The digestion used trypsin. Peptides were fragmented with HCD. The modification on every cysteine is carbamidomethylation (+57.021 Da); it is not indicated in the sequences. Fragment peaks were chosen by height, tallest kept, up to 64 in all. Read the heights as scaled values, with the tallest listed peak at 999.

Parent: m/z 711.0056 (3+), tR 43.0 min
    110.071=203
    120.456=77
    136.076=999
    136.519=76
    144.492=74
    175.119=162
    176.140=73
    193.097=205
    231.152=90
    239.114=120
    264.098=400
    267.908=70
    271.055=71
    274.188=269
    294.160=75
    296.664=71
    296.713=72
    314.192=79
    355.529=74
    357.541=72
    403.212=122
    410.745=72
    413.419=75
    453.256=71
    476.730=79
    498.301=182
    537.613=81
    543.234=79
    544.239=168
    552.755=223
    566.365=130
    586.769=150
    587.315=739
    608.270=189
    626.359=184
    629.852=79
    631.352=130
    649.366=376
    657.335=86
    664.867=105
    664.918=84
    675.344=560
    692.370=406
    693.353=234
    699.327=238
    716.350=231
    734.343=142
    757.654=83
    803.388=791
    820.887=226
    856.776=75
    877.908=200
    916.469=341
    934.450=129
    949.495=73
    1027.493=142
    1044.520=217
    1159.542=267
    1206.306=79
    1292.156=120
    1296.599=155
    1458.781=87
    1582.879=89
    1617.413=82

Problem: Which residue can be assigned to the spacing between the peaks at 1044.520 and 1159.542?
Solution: The separation is 115.022, consistent with aspartate (D) at residue mass 115.027.

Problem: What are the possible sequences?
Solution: (+43.01)-GYLNKDTHDQLSEPSEVR
Conf.: 99%

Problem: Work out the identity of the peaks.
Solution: H immonium = 110.071; Y immonium = 136.076; y1 = 175.119; internal TH = 239.114; b2 = 264.098; y2 = 274.188; y5^2 = 294.160; b9^2 = 544.239; y5 = 587.315; b10^2 = 608.270; y12^2 = 699.327; y6 = 716.350; b6 = 734.343; y7 = 803.388; y14^2 = 820.887; y15^2 = 877.908; y8 = 916.469; y16^2 = 934.450; y9-NH3 = 1027.493; y9 = 1044.520; y10 = 1159.542; y11 = 1296.599